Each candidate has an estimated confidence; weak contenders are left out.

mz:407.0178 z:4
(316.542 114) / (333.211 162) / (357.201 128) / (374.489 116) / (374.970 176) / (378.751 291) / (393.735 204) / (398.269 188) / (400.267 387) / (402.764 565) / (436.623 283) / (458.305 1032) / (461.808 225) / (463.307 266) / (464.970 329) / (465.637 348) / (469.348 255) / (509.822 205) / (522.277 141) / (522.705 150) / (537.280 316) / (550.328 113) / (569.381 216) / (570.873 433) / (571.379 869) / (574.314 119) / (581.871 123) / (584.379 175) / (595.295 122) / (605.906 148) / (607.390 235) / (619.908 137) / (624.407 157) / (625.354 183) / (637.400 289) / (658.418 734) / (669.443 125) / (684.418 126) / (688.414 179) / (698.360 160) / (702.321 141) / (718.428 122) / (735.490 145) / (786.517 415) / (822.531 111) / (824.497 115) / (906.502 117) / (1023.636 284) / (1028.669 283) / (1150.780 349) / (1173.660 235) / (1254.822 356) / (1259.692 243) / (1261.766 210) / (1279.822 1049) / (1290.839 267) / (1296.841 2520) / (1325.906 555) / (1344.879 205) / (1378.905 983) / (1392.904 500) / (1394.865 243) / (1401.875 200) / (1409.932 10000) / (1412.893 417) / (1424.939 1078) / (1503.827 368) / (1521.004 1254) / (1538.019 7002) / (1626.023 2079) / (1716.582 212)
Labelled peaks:
  458.305 y4
  571.379 y5 +I
  658.418 y6 +S
  786.517 y7 +K
  570.873 y10++ +VVR
  1296.841 y11 +R
  1409.932 y12 +I
  1538.019 y13 +K
  584.379 b5
  619.908 b11++
  1394.865 b12 +R
  465.637 b12+++
  463.307 y8-NH3++
  1279.822 y11-NH3
  1392.904 y12-NH3
  1521.004 y13-NH3
  822.531 b7-NH3
  402.764 p-NH3++++
Best match: SKIRVVRKSIARVL
Probability correct: 99%
PTMs: none
Molecular formula: C72H137N25O17
Intensity explained: 65%
Bonds covered: 11 of 13
Species: Homo sapiens
Residues whose order the peaks leave open: V6-R7, V13-L14

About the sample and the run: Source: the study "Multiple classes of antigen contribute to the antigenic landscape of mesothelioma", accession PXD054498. The origin of the sample is Homo sapiens. Pleural effusion cells lysed; HLA class I complexes immunoprecipitated with W6/32 on Protein A resin, eluted with 10% acetic acid, filtered through a 5 kDa cutoff; Evosep One Whisper 20 SPD, timsTOF Pro 2 DDA with iRT peptides. Conditions of this sample: material: pleural effusion cells; clinical group: epithelioid malignant pleural mesothelioma; extract: HLA class I peptides (W6/32 immunoprecipitation). Undigested sample; no protease applied. The instrument in this experiment was Bruker Daltonics timsTOF series.